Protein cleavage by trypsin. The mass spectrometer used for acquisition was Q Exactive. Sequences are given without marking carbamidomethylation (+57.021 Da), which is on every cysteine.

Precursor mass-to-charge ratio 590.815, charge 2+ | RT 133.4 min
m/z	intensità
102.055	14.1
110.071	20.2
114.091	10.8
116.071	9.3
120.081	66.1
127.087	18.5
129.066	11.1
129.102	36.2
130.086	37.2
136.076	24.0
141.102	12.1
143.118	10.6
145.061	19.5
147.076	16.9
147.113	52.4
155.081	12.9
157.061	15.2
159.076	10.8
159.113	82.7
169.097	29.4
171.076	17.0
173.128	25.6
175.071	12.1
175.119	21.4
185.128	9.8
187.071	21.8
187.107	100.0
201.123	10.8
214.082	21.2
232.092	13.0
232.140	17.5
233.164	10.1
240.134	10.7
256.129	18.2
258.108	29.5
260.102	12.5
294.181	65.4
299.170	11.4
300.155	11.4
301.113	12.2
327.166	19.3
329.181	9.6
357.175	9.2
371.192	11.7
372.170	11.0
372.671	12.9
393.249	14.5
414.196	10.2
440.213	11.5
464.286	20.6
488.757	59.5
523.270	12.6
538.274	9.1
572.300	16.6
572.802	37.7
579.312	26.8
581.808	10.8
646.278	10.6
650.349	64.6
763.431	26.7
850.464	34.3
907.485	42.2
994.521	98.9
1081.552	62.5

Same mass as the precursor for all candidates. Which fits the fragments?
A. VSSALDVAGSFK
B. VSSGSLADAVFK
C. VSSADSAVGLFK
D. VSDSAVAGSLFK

B
Ion types: b and y; matched: 6 for A, 12 for B, 7 for C and 5 for D.

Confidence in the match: 99%
Peak annotations:
  187.107 b2
  994.521 y10
  159.113 a2
  120.081 immonium F
  294.181 y2
  650.349 y6
  1081.552 y11
  488.757 y10-H2O++
  147.113 y1
  907.485 y9
  130.086 y1-NH3
  129.102 y1-H2O
  850.464 y8
  258.108 int. ADA
  169.097 b2-H2O
  579.312 y5
  763.431 y7
  173.128 int. SL-CO
  187.071 int. AD
  214.082 int. SSG-H2O
  464.286 y4
  145.061 int. SG
  256.129 b3-H2O
  147.076 int. SS-CO
  157.061 int. SS-H2O
  393.249 y3
  232.092 int. SSG
  175.071 int. SS
  371.192 int. LADA
  300.155 int. LAD
  581.808 p-H2O++
  159.076 int. AD-CO
  201.123 int. SL
  185.128 int. LA
  329.181 int. GSLA
  357.175 int. ADAV